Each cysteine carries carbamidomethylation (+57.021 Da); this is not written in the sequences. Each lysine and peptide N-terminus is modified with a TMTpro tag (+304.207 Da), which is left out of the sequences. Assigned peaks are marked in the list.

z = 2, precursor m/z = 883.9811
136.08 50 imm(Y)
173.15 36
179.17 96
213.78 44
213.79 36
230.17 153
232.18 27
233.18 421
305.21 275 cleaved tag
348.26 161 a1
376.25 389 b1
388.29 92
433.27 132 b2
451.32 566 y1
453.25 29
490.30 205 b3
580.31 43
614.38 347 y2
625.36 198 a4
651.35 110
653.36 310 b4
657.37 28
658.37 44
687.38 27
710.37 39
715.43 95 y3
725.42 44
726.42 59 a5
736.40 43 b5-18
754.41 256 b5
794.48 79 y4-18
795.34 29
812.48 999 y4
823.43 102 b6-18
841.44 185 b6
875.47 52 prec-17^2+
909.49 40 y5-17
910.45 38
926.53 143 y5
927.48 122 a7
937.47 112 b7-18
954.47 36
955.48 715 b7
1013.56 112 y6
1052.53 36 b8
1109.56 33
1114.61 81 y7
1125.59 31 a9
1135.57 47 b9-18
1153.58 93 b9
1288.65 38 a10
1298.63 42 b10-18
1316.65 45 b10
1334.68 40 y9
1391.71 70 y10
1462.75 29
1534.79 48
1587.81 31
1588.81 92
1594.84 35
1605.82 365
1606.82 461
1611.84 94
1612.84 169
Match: AGGYTSNPTYK
Confidence: secure, 99%
Mods: only the fixed ones
Calculated mass: 1765.9496 Da
Share of listed intensity explained: 70%
Cleavages seen: 10 of 10
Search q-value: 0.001
Taxon: Homo sapiens
Observed mass: 1765.948 Da
Order not fixed by the main ion series: none

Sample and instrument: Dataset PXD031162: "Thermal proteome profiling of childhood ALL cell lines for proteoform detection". Material from Homo sapiens was analysed. Sample conditions: material: cells; health: childhood B cell precursor acute lymphoblastic leukemia; extract: soluble protein after heat treatment; fraction: 56. Peptides were generated by digestion with trypsin. Precursors were fragmented using HCD; instrument: Q Exactive HF.